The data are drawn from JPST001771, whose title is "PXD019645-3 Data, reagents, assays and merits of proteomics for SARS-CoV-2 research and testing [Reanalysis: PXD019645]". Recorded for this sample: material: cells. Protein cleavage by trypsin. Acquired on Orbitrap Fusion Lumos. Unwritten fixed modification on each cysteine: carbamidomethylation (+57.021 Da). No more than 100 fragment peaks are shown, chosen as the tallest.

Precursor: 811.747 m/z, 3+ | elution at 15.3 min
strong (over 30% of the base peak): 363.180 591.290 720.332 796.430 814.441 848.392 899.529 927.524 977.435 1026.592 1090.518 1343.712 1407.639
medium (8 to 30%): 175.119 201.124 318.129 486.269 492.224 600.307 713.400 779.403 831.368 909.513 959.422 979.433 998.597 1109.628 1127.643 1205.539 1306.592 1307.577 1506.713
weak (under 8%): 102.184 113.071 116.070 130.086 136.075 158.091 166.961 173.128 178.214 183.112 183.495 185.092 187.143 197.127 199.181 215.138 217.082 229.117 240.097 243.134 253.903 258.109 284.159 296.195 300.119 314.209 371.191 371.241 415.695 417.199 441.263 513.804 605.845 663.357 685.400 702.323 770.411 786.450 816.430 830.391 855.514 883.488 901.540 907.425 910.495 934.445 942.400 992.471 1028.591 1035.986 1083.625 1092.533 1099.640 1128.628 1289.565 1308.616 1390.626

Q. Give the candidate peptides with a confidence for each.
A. RTLDNLTIVTTDLEQEVEGMR
Confidence: 0.99
Other possibilities: none

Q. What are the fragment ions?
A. y1 (175.119), y3 (363.180), y4 (492.224), y5 (591.290), y6 (720.332), y7 (848.392), y8 (977.435), y9 (1090.518), y10 (1205.539), y11 (1306.592), y12 (1407.639), y13 (1506.713), b3 (371.241), b4 (486.269), b5 (600.307), b6 (713.400), b7 (814.441), b8 (927.524), b9 (1026.592), b9++ (513.804), b10 (1127.643), b12 (1343.712), y1-NH3 (158.091), y6-H2O (702.323), y7-H2O (830.391), y7-NH3 (831.368), y7-H2O++ (415.695), y8-H2O (959.422), y11-NH3 (1289.565), y12-NH3 (1390.626), b7-H2O (796.430), b8-H2O (909.513), b8-NH3 (910.495), b10-H2O (1109.628), b11-H2O++ (605.845), b12-H2O++ (663.357), a6 (685.400), a7 (786.450), a8 (899.529), a9 (998.597), a10 (1099.640), int(VT-CO) (173.128), int(VT-H2O) (183.112), int(TL-CO) (187.143), int(TL-H2O) (197.127), int(VT) (201.124), int(TL) (215.138), int(TD) (217.082), int(LD) (229.117), int(EQ-H2O) (240.097), int(LE) (243.134), int(EQ) (258.109), int(TIV-H2O) (296.195), int(TTD-H2O) (300.119), int(TIV) (314.209), int(TTD) (318.129), int(LEQ) (371.191), int(VTTD) (417.199)

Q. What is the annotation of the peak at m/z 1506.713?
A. What appears at m/z 1506.713 is y13, namely the last 13 residues (VTTDLEQEVEGMR), charge 1+.